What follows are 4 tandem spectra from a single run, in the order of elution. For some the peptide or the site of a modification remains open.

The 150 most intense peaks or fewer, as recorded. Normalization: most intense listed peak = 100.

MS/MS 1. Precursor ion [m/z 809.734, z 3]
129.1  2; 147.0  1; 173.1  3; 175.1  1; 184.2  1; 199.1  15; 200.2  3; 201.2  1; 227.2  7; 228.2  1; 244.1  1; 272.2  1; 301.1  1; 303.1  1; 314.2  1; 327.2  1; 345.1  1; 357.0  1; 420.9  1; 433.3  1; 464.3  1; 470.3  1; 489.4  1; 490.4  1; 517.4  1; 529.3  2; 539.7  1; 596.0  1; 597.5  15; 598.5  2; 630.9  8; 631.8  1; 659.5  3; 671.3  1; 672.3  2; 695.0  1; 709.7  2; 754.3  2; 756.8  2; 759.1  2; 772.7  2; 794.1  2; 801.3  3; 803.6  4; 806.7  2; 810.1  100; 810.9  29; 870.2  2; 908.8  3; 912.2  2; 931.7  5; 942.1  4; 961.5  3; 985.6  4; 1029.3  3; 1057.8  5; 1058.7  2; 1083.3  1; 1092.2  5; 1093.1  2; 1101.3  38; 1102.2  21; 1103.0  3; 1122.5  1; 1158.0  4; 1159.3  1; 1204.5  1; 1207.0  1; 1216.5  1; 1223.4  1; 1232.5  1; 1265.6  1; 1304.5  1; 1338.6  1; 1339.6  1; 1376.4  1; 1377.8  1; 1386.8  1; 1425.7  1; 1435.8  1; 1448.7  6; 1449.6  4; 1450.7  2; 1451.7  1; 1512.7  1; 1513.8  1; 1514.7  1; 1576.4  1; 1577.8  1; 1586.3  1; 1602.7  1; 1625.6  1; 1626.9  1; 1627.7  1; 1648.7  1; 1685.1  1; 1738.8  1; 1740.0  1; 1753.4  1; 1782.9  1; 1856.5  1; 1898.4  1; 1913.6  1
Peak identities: 129.1 y1-H2O, 147.0 y1, 199.1 a2, 227.2 b2, 314.2 b3, 597.5 y11²⁺, 671.3 b8-H2O, 756.8 y15²⁺, 870.2 y17²⁺, 942.1 y19²⁺, 985.6 y20²⁺, 1029.3 y21²⁺, 1057.8 y22²⁺, 1092.2 y23-H2O²⁺, 1101.3 y23²⁺, 1158.0 y24²⁺, 1338.6 y13, 1425.7 y14, 1512.7 y15, 1513.8 y15 M+1, 1577.8 b17
Proposed peptide: IISGSSGSLLSSGSQESDSSQSAKK (secure, 99%)

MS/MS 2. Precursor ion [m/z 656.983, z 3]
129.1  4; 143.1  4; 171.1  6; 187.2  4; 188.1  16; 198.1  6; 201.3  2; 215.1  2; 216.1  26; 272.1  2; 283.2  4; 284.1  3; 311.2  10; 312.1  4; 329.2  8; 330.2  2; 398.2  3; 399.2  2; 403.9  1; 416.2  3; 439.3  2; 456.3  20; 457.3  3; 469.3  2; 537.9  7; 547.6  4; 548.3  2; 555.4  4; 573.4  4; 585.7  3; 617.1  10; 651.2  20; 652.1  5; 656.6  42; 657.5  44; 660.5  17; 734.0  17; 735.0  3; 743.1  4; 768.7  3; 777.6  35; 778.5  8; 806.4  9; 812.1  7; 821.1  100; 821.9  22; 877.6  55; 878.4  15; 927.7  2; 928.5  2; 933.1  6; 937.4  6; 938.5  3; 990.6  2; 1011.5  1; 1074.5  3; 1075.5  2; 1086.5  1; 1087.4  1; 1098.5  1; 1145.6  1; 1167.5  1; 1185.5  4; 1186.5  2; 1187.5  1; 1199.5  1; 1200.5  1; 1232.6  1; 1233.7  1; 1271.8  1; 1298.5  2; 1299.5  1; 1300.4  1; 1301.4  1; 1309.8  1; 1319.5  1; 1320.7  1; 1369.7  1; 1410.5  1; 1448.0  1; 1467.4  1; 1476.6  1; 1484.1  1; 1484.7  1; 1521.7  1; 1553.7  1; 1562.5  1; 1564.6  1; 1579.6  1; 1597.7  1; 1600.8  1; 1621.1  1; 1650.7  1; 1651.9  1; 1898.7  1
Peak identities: 188.1 a2, 198.1 b2-H2O, 216.1 b2, 272.1 y2, 311.2 b3-H2O, 329.2 b3, 398.2 b4-H2O, 416.2 b4, 456.3 y4, 457.3 y4 M+1, 537.9 y10²⁺, 547.6 y16³⁺, 555.4 y5, 617.1 y12²⁺, 651.2 p-H2O³⁺, 660.5 y13²⁺, 734.0 y14²⁺, 777.6 y15²⁺, 806.4 y8, 812.1 y16-H2O²⁺, 821.1 y16²⁺, 877.6 y17²⁺, 937.4 y9, 938.5 y9 M+1, 1074.5 y10, 1075.5 y10 M+1, 1232.6 y12, 1233.7 y12 M+1, 1553.7 y15
Proposed peptide: NTLSSFSSAHMGGHVPSPR (secure, 99%)

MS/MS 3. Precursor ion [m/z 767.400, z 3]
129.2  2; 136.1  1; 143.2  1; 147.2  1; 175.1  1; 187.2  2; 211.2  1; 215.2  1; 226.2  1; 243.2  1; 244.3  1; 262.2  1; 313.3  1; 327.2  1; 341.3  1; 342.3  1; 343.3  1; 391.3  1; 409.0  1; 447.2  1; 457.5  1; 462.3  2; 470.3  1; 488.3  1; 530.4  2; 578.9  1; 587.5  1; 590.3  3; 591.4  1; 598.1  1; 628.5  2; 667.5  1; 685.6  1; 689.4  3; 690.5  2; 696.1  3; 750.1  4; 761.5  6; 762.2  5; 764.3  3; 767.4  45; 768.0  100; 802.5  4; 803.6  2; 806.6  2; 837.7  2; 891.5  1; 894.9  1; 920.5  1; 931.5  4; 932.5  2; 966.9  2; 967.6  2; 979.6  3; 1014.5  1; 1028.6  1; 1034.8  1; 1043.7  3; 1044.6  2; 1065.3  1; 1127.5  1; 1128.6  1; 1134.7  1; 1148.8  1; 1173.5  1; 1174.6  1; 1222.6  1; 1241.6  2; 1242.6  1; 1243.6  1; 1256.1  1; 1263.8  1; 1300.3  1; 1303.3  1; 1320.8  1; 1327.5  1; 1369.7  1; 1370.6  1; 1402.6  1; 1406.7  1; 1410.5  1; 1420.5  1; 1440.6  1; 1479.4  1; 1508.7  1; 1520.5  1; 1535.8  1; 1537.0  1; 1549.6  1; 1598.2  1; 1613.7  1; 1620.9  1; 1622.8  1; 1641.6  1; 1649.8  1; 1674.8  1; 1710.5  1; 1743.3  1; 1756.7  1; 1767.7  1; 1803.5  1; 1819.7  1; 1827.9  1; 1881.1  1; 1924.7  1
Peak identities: 175.1 y1, 187.2 a2, 215.2 b2, 391.3 y3, 462.3 y4, 530.4 y9²⁺, 587.5 y10²⁺, 590.3 y5, 591.4 y5 M+1, 685.6 b11²⁺, 689.4 y6, 690.5 y6 M+1, 696.1 y17³⁺, 750.1 b12²⁺, 761.5 p-H2O³⁺, 802.5 y7, 803.6 y7 M+1, 806.6 b13²⁺, 920.5 b15²⁺, 931.5 y8, 932.5 y8 M+1, 979.6 y16²⁺, 1014.5 b8, 1034.8 y17-H2O²⁺, 1043.7 y17²⁺, 1127.5 b9, 1128.6 b9 M+1, 1241.6 b10, 1242.6 b10 M+1, 1369.7 b11, 1370.6 b11 M+1
Proposed peptide: TLQQEREELNKELVQASER (secure, 99%)

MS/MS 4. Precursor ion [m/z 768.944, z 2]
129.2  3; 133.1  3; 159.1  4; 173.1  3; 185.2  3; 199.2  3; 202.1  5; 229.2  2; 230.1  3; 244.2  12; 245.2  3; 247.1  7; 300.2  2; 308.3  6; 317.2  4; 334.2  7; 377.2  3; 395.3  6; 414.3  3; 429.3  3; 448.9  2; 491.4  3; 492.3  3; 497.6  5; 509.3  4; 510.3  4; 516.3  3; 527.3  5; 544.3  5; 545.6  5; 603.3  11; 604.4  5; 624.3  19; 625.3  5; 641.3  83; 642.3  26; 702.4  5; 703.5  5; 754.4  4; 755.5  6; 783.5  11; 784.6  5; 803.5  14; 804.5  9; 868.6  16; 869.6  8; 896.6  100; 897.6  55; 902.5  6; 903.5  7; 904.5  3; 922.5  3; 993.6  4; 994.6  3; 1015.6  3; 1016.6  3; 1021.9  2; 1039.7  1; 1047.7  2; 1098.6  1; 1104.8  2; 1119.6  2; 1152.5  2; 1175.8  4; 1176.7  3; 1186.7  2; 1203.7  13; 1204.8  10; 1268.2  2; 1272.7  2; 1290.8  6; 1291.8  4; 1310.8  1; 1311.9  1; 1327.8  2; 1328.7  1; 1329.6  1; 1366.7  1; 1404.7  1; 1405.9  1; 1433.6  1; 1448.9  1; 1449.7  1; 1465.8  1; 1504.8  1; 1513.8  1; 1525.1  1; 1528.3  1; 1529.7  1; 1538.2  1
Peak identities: 229.2 b2-NH3, 624.3 y5-NH3, 625.3 y5-NH3 M+1, 641.3 y5, 642.3 y5 M+1, 754.4 y6, 755.5 a7, 783.5 b7, 784.6 b7 M+1, 868.6 a8, 896.6 b8, 897.6 b8 M+1
Proposed peptide: MNGINRPLIKPQR (uncertain, 60%)

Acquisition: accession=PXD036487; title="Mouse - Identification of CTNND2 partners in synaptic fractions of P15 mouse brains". Organism of origin: Mus musculus. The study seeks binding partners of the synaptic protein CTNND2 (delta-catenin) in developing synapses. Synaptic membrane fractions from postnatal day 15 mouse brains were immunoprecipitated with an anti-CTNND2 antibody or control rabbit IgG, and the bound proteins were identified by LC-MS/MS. The sample: strain: Swiss; material: brain synaptic membrane fraction; time: postnatal day 15. Peptides were generated by digestion with trypsin. Recorded with HCD fragmentation (instrument: Orbitrap Fusion). Fragment m/z values are accurate only to about 0.5.